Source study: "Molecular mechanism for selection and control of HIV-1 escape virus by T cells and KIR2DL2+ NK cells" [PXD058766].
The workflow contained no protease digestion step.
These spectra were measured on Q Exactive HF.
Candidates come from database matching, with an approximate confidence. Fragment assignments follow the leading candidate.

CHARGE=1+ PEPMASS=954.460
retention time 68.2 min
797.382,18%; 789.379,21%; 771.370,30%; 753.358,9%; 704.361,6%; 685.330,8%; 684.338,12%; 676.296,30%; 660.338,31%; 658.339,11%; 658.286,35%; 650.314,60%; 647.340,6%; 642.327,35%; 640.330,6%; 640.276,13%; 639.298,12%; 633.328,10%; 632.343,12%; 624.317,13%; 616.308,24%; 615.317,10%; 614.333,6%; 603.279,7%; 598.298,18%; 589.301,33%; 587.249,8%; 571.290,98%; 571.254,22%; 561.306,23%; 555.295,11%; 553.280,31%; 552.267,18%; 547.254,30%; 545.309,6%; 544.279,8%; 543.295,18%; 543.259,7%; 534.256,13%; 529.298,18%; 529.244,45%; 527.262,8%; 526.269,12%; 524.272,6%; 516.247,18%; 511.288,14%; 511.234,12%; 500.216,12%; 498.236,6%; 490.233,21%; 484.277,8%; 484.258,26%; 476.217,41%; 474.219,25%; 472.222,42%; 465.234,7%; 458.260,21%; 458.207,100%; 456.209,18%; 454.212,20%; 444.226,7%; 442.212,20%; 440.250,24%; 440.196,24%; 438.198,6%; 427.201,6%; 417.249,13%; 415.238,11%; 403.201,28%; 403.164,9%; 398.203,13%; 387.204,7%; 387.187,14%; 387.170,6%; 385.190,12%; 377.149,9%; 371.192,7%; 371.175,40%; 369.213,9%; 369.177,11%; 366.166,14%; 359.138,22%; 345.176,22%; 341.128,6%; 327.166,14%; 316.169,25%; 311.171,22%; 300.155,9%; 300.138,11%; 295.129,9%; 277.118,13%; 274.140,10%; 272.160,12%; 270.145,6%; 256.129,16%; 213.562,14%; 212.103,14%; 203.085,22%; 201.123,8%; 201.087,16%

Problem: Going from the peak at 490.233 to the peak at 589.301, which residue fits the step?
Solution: They sit 99.068 apart, and that matches valine (V) (residue mass 99.068).

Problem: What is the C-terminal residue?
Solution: Phenylalanine (F)

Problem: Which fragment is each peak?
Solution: y2 +EF at 295.129, y3 +A at 366.166, y4 +V at 465.234, y5 +S at 552.267, y6 +S at 639.298, b2 +MA at 203.085, b3 +I at 316.169, b4 +S at 403.201, b5 +S at 490.233, b6 +V at 589.301, b7 +A at 660.338, b8 +E at 789.379, y2-H2O at 277.118, y5-H2O at 534.256, b4-H2O at 385.190, b5-H2O at 472.222, b6-H2O at 571.290, b7-H2O at 642.327, b8-H2O at 771.370, a6 at 561.306, a7 at 632.343, int. SSV-H2O at 256.129, int. AIS at 272.160, int. SSV at 274.140, int. VAE at 300.155, int. SSVA at 345.176, int. SVAE at 387.187

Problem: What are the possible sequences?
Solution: MAISSVAEF (confidence 99%)

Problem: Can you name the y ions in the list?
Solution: y2, y3, y4, y5 and y6.

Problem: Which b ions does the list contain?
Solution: b2, b3, b4, b5, b6, b7 and b8.

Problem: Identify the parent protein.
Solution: Midasin (MDN1, Q9NU22, Homo sapiens), residues 3119 to 3127.